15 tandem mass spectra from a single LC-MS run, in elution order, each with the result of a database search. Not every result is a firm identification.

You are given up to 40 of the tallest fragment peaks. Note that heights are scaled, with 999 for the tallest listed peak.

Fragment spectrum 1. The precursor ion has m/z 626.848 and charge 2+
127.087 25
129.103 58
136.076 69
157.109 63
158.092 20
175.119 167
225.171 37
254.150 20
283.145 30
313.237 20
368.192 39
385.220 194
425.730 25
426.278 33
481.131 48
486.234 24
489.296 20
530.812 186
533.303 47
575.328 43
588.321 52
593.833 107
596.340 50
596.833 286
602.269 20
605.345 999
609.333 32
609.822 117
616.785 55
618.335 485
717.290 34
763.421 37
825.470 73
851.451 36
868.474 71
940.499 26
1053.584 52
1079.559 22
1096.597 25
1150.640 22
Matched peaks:
y1 175.119
y7 868.474
b3 385.220
b6 763.421
b7++ 425.730
y1-H2O 157.109
y1-NH3 158.092
y7-NH3 851.451
y9-NH3 1079.559
b3-NH3 368.192
b5-NH3 609.333
precursor-NH3++ 618.335
Call: RIDIQHSK[+43.0058]GR, 90%

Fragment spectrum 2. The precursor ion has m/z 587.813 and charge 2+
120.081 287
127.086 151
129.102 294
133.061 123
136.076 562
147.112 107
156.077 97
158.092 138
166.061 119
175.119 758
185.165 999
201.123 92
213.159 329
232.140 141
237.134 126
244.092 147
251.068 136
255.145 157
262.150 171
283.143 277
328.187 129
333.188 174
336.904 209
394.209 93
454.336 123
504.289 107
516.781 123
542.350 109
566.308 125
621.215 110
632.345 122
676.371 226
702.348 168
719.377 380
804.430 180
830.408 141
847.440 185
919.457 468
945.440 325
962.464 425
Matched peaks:
y1 175.119
y2 262.150
y3 333.188
y4 504.289
y5 632.345
y6 719.377
y7 847.440
y8 962.464
b2 213.159
b3 328.187
y1-NH3 158.092
y6-NH3 702.348
y7-NH3 830.408
y8-NH3 945.440
a2 185.165
internal DQ 244.092
Call: VLDQSQK[+43.0058]ASR, 90%

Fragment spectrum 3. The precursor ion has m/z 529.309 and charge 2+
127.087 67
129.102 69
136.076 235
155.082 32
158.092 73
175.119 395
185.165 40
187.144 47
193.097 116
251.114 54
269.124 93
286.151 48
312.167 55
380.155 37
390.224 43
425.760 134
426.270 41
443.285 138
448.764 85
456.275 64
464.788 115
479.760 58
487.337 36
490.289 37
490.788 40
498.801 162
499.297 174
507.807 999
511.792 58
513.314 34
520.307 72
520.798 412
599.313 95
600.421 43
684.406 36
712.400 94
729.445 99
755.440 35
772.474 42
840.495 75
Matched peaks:
y1 175.119
y6 772.474
y7++ 464.788
b2 286.151
b5 599.313
b6 712.400
y1-NH3 158.092
y4-NH3 513.314
y6-NH3 755.440
y7-NH3++ 456.275
b2-NH3 269.124
a6 684.406
precursor-H2O++ 520.307
precursor-NH3++ 520.798
Call: ERELAIK[+43.0058]R, 90%

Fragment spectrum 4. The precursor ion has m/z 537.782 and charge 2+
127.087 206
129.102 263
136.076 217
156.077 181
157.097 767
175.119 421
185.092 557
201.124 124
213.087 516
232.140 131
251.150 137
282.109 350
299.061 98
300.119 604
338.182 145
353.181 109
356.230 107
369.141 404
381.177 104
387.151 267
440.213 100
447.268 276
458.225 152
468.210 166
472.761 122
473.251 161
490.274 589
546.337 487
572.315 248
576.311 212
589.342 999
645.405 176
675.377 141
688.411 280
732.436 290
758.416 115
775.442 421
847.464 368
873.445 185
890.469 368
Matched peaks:
y1 175.119
y2 232.140
y4 490.274
y5 589.342
y6 688.411
y7 775.442
y8 890.469
b2 185.092
b3 300.119
b4 387.151
y4-NH3 473.251
y5-NH3 572.315
y7-NH3 758.416
y8-NH3 873.445
b3-H2O 282.109
b4-H2O 369.141
b5-H2O 468.210
a2 157.097
internal PD 213.087
Call: SPDSVVSK[+43.0058]GR, 85%

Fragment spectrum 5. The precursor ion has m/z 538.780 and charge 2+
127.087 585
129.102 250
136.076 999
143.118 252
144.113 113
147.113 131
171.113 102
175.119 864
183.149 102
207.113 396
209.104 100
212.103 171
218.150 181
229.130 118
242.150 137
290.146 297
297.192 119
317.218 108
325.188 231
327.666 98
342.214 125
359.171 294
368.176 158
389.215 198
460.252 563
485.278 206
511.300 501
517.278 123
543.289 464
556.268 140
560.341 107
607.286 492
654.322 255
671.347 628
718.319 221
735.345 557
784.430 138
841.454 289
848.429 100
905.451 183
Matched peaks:
y1 175.119
y2 290.146
y3 389.215
y4 460.252
y5 607.286
y6 735.345
y6++ 368.176
y7 848.429
y8 905.451
b2 229.130
b3 342.214
y5-CH4SO 543.289
y6-CH4SO 671.347
y6-NH3 718.319
y6-H2O++ 359.171
y7-CH4SO 784.430
y8-CH4SO 841.454
b2-NH3 212.103
b3-NH3 325.188
a1 144.113
internal GI-CO 143.118
internal GI 171.113
internal IQ 242.150
Call: K[+43.0058]GIQM[+15.9949]AVDR, 85%; else [+43.0058]-KGIQM[+15.9949]AVDR, 5%
Too few site-determining ions to place the modification firmly.

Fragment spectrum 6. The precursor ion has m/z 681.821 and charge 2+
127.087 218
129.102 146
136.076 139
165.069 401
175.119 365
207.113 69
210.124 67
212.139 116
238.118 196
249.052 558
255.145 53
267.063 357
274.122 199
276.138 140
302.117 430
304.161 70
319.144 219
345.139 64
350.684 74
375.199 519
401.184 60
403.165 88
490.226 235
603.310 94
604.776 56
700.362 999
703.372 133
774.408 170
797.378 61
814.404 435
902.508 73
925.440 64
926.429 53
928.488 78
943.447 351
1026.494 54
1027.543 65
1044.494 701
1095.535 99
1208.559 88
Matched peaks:
y1 175.119
y2 304.161
y3 375.199
y4 490.226
y5 603.310
y6 700.362
y6++ 350.684
y7 814.404
y8 943.447
y9 1044.494
b2 319.144
y7-NH3 797.378
y8-H2O 925.440
y8-NH3 926.429
y9-H2O 1026.494
b2-CH4SO 255.145
b2-NH3 302.117
b3-NH3 403.165
internal TEN 345.139
Call: M[+15.9949]K[+43.0058]TENPIDAER, 85%; else [+43.0058]-M[+15.9949]KTENPIDAER, 5%
Too few site-determining ions to place the modification firmly.

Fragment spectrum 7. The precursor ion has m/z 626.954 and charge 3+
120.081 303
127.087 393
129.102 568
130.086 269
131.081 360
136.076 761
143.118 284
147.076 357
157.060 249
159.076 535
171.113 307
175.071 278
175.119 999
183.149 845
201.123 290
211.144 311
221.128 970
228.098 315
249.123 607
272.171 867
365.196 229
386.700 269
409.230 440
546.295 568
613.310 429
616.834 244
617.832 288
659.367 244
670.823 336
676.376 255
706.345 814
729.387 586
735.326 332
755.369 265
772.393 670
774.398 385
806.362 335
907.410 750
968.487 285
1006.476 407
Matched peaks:
y1 175.119
y4 546.295
y6 772.393
y6++ 386.700
b2 175.071
y6-NH3 755.369
b2-H2O 157.060
b3-H2O 228.098
a2 147.076
Call: SSAETLM[+15.9949]QENPEEK[+43.0058]AR, 40%

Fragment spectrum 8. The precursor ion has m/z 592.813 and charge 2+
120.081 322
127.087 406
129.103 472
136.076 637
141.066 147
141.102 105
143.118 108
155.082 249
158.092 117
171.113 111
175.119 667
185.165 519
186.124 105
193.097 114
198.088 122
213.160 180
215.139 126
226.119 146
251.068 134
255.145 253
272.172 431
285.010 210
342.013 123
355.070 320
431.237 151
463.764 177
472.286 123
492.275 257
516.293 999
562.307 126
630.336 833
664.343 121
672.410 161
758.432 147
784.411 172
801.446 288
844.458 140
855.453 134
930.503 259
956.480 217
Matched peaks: nothing assigned
Call: no confident match

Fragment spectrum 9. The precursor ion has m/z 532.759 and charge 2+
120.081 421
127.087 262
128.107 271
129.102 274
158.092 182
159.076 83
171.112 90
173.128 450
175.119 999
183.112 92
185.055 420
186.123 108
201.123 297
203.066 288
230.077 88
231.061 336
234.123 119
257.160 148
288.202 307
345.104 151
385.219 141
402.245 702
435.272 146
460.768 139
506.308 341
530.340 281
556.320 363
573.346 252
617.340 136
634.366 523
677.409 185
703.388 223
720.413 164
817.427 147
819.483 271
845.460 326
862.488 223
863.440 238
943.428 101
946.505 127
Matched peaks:
y1 175.119
y2 288.202
y3 402.245
y4 573.346
y5 720.413
b2 231.061
b3 345.104
y1-NH3 158.092
y3-NH3 385.219
y4-NH3 556.320
y5-NH3 703.388
y6-NH3 817.427
a2 203.066
internal DN 230.077
immonium F 120.081
Call: DDNFK[+43.0058]NLR, 90%

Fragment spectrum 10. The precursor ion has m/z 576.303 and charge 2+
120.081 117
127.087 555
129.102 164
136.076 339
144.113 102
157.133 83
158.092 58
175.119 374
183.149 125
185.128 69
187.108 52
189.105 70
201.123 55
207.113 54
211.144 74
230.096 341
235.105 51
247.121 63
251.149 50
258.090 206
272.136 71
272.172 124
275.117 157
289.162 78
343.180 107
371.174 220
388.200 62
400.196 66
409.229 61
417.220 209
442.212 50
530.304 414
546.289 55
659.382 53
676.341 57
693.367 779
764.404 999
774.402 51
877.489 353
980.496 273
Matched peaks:
y1 175.119
y2 289.162
y3 417.220
y4 530.304
y5 693.367
y6 764.404
y7 877.489
y8 980.496
b2 275.117
b3 388.200
y1-NH3 158.092
y2-NH3 272.136
y3-NH3 400.196
y5-NH3 676.341
b2-NH3 258.090
b3-NH3 371.174
b4-NH3 442.212
a1 144.113
a2 247.121
internal IA-CO 157.133
internal IA 185.128
internal AY-CO 207.113
internal AY 235.105
immonium Y 136.076
Call: K[+43.0058]CIAYLQNR, 25%; else [+43.0058]-KCIAYLQNR, 15%
Too few site-determining ions to place the modification firmly.

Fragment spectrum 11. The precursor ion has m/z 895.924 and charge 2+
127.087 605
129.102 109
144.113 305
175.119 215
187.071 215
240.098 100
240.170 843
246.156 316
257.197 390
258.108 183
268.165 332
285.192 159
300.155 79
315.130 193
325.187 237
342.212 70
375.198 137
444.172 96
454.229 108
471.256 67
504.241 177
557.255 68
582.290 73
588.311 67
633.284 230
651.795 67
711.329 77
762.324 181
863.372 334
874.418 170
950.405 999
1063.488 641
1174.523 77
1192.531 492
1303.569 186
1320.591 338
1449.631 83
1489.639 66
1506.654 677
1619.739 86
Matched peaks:
y1 175.119
y2 246.156
y3 375.198
y4 504.241
y5 633.284
y6 762.324
y7 863.372
y8 950.405
y9 1063.488
y10 1192.531
y11 1320.591
y12 1449.631
y13 1506.654
y14 1619.739
b2 285.192
b3 342.212
b4 471.256
y10-H2O 1174.523
y11-NH3 1303.569
y11-H2O++ 651.795
y13-NH3 1489.639
b2-NH3 268.165
b3-NH3 325.187
b4-NH3 454.229
b5-NH3 582.290
b6-NH3 711.329
a1 144.113
a2 257.197
internal GE 187.071
internal EQ-H2O 240.098
internal EQ 258.108
internal LGE 300.155
internal GEQ 315.130
internal GEQE 444.172
Call: K[+43.0058]LGEQELSTEEEEAR, 80%; else [+43.0058]-KLGEQELSTEEEEAR, 10%
Too few site-determining ions to place the modification firmly.

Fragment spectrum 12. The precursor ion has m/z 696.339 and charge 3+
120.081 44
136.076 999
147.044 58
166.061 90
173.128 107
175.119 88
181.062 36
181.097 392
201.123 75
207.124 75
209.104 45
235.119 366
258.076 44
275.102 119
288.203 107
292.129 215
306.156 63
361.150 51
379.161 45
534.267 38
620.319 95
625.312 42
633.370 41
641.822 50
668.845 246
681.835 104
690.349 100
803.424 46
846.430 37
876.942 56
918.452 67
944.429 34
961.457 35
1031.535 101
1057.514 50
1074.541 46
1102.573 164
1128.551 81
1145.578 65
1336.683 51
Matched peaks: nothing assigned
Call: unassigned

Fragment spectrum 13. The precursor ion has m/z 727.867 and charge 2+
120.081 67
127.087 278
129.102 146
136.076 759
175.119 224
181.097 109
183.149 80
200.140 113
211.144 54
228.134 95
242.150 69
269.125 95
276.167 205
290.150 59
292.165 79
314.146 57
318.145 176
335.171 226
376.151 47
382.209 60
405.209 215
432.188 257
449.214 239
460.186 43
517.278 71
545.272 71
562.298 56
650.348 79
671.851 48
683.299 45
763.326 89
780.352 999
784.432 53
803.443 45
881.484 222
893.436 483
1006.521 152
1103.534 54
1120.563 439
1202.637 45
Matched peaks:
y1 175.119
y2 276.167
y3 405.209
y5 683.299
y6 780.352
y7 893.436
y8 1006.521
y9 1120.563
b2 335.171
b3 449.214
b4 562.298
y6-NH3 763.326
y9-NH3 1103.534
b2-NH3 318.145
b3-NH3 432.188
b4-NH3 545.272
internal LP-CO 183.149
internal NI-CO 200.140
internal LP 211.144
internal NI 228.134
internal PYD 376.151
immonium Y 136.076
Call: YK[+43.0058]NILPYDETR, 85%

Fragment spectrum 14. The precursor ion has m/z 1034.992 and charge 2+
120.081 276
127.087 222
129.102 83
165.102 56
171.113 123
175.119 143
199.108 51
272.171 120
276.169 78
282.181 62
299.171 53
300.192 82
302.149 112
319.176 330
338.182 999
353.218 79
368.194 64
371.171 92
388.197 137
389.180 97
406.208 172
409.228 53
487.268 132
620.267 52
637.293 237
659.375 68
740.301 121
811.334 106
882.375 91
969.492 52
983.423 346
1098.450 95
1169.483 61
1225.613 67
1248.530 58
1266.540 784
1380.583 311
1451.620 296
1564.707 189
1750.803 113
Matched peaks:
y1 175.119
y2 338.182
y5 637.293
y6 740.301
y7 811.334
y8 882.375
y9 983.423
y10 1098.450
y11 1169.483
y12 1266.540
y13 1380.583
y14 1451.620
y15 1564.707
y17 1750.803
b2 319.176
b3 406.208
y5-NH3 620.267
y12-H2O 1248.530
b2-NH3 302.149
b3-H2O 388.197
b3-NH3 389.180
b4-H2O 487.268
internal SVL-H2O 282.181
internal LAN 299.171
internal SVL 300.192
immonium F 120.081
Call: FK[+43.0058]SVLANPADTAACPSDYR, 35%

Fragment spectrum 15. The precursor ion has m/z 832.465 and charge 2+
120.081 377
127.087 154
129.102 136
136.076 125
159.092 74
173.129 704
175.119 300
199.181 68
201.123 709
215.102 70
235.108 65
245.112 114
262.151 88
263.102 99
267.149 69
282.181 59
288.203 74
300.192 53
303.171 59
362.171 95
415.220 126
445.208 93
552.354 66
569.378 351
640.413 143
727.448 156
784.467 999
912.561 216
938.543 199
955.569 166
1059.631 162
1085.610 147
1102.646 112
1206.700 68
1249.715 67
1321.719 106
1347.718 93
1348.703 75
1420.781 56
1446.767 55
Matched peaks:
y1 175.119
y2 288.203
y5 569.378
y6 640.413
y7 727.448
y8 784.467
y9 955.569
y10 1102.646
y11 1249.715
b2 201.123
b3 300.192
b4 415.220
y5-NH3 552.354
y9-NH3 938.543
y10-NH3 1085.610
y12-NH3 1347.718
y13-NH3 1446.767
b3-H2O 282.181
a2 173.129
internal VD 215.102
internal DF-CO 235.108
internal DF 263.102
internal VDF 362.171
immonium F 120.081
Call: TVVDFFK[+43.0058]GSAPALIR, 90%

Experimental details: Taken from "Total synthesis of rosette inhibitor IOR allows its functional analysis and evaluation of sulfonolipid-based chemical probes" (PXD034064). Enzyme used for proteolysis: trypsin.